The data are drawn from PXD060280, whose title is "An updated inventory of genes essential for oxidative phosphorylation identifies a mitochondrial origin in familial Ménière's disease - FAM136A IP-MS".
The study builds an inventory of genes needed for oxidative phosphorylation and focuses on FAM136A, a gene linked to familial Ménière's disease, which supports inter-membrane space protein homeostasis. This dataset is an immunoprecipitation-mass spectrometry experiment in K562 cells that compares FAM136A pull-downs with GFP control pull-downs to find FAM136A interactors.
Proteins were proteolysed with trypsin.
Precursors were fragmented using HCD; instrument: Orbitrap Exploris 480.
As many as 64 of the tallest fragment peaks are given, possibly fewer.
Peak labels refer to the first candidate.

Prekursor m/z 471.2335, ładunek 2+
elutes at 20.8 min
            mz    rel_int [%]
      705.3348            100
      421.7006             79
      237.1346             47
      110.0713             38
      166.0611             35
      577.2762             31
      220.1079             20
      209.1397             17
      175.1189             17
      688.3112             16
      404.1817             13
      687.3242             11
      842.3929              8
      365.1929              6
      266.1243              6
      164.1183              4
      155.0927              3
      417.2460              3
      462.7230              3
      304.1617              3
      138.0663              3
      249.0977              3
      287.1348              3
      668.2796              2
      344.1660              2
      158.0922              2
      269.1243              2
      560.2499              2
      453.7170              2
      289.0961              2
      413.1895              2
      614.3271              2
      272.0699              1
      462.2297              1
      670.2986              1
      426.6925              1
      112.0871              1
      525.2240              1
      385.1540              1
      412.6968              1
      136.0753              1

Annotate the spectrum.
175.1189 y1 | 304.1617 y2 | 417.2460 y3 | 577.2762 y4 | 705.3348 y5 | 842.3929 y6 | 421.7006 y6++ | 237.1346 b2 | 365.1929 b3 | 525.2240 b4 | 158.0922 y1-NH3 | 287.1348 y2-NH3 | 560.2499 y4-NH3 | 687.3242 y5-H2O | 688.3112 y5-NH3 | 344.1660 y5-H2O++ | 412.6968 y6-H2O++ | 413.1895 y6-NH3++ | 209.1397 a2 | 462.2297 parent-H2O++ | 462.7230 parent-NH3++ | 266.1243 int(HQ) | 289.0961 int(QC[+57.0215]) | 110.0713 imm(H) | 112.0871 imm(R-NH3)

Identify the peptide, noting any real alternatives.
VHQC[+57.0215]IER
Confidence in the match: 99%